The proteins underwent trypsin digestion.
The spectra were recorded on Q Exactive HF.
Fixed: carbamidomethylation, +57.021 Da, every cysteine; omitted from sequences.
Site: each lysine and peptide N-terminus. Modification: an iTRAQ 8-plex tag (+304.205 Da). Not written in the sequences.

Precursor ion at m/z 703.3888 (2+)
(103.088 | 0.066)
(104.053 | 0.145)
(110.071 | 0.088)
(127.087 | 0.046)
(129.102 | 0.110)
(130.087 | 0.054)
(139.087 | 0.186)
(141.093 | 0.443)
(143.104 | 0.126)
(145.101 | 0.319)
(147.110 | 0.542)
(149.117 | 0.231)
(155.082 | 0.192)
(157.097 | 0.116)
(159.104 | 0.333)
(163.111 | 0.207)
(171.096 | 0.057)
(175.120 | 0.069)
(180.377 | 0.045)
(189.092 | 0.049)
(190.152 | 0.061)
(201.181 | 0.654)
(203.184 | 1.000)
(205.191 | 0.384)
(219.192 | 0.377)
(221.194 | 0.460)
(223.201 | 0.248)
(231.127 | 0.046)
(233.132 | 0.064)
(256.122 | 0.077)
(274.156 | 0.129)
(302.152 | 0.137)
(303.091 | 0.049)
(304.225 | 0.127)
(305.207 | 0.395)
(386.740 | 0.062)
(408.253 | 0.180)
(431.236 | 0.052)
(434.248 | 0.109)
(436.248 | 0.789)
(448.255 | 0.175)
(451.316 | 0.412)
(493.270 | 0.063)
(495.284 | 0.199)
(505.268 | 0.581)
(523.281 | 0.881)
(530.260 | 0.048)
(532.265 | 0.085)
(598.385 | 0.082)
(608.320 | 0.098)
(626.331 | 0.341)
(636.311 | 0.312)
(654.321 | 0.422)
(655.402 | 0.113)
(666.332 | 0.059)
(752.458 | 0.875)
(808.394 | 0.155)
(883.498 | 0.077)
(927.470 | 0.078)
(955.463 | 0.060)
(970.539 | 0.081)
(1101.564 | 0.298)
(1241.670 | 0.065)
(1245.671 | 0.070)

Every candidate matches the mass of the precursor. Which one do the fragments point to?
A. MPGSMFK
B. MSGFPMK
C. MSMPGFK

C - MSMPGFK. Counting the matched b and y ions gives 6 for A, 6 for B and 11 for C.

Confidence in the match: secure
Fragment assignments: y1 +K 451.316, y2 +F 598.385, y3 +G 655.402, y4 +P 752.458, y5 +M 883.498, y6 +S 970.539, b1 +M 436.248, b2 +S 523.281, b3 +M 654.321, b5 +PG 808.394, b6 +F 955.463, b2-H2O 505.268, b3-H2O 636.311, a1 408.253, a2 495.284, a3 626.331, a6 927.470, imm M 104.053